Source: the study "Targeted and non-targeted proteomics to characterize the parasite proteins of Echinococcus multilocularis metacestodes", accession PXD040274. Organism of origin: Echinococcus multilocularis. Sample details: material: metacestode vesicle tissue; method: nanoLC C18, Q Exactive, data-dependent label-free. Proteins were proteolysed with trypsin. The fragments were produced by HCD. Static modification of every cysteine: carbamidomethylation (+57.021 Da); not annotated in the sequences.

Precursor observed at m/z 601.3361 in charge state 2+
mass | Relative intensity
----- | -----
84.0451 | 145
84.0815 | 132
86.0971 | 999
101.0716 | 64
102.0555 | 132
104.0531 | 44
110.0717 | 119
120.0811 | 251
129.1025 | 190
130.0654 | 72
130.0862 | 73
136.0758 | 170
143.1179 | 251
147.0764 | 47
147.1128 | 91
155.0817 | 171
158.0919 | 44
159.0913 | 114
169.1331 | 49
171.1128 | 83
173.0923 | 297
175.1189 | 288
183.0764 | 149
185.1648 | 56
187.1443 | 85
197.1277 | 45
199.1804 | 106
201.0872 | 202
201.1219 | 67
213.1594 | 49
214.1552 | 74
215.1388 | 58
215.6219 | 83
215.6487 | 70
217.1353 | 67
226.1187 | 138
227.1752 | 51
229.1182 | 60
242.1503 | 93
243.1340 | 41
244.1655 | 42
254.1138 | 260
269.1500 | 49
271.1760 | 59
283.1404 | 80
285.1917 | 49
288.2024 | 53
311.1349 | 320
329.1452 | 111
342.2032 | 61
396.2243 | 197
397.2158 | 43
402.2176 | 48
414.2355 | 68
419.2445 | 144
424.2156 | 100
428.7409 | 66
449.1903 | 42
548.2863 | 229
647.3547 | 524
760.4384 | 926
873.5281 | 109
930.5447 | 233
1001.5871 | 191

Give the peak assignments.
175.1189 -> y1 | 288.2024 -> y2 | 419.2445 -> y3 | 548.2863 -> y4 | 647.3547 -> y5 | 760.4384 -> y6 | 873.5281 -> y7 | 930.5447 -> y8 | 1001.5871 -> y9 | 201.0872 -> b2 | 329.1452 -> b4 | 158.0919 -> y1-NH3 | 271.1760 -> y2-NH3 | 402.2176 -> y3-NH3 | 183.0764 -> b2-H2O | 254.1138 -> b3-H2O | 311.1349 -> b4-H2O | 424.2156 -> b5-H2O | 102.0555 -> a1 | 173.0923 -> a2 | 143.1179 -> int GI-CO | 171.1128 -> int GI | 185.1648 -> int IV-CO | 199.1804 -> int II-CO | 201.1219 -> int VE-CO | 213.1594 -> int IV | 227.1752 -> int II | 229.1182 -> int VE | 242.1503 -> int AGI | 342.2032 -> int IVE | 84.0451 -> Imm-E-H2O | 86.0971 -> Imm-L/I | 104.0531 -> Imm-M

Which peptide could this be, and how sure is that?
EAAGIIVEMIR
Match confidence: 0.99

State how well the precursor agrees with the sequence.
The calculated m/z is 601.3341, so the error is +3.3 ppm.

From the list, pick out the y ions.
y1, y2, y3, y4, y5, y6, y7, y8 and y9.